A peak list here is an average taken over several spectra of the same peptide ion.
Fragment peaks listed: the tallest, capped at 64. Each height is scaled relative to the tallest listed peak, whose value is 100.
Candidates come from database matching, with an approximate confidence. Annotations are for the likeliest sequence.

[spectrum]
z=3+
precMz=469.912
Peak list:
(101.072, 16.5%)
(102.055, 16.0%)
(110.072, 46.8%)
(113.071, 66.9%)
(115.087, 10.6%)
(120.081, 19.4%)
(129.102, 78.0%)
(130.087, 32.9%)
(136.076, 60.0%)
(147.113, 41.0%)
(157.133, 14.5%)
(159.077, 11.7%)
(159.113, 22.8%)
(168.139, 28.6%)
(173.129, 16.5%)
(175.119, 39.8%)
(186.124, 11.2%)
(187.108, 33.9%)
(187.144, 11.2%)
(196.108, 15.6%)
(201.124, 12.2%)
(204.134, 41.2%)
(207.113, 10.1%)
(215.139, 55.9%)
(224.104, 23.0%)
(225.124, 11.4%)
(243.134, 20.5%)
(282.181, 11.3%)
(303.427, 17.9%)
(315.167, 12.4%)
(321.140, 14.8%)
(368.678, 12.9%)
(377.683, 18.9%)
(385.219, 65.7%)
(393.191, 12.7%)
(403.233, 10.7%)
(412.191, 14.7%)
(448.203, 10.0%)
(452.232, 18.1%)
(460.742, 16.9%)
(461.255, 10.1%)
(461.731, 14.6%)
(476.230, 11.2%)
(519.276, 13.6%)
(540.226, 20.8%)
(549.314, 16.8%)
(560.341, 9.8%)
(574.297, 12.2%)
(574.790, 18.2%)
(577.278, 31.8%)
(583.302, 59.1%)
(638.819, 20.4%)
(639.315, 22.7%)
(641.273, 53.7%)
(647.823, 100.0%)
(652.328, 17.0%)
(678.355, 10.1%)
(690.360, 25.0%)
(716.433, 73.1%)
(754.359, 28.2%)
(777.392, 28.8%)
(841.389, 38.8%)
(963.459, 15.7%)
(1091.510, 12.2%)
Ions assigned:
* 147.11 = y_1
* 204.13 = y_2
* 403.23 = y_4
* 519.28 = y_9^2
* 583.30 = y_10^2
* 647.82 = y_11^2
* 243.13 = b_2
* 129.10 = y_1-H2O
* 130.09 = y_1-NH3
* 186.12 = y_2-H2O
* 187.11 = y_2-NH3
* 315.17 = y_3-NH3
* 385.22 = y_4-H2O
* 574.30 = y_10-H2O^2
* 574.79 = y_10-NH3^2
* 638.82 = y_11-H2O^2
* 639.32 = y_11-NH3^2
* 225.12 = b_2-H2O
* 215.14 = a_2
* 101.07 = imm Q
* 102.06 = imm E
* 136.08 = imm Y
Candidates:
- IEQIRDSYAQGK, probability 99%
Theoretical neutral mass: 1406.7154 Da

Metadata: Species sampled: Escherichia coli. Precursors were fragmented using HCD.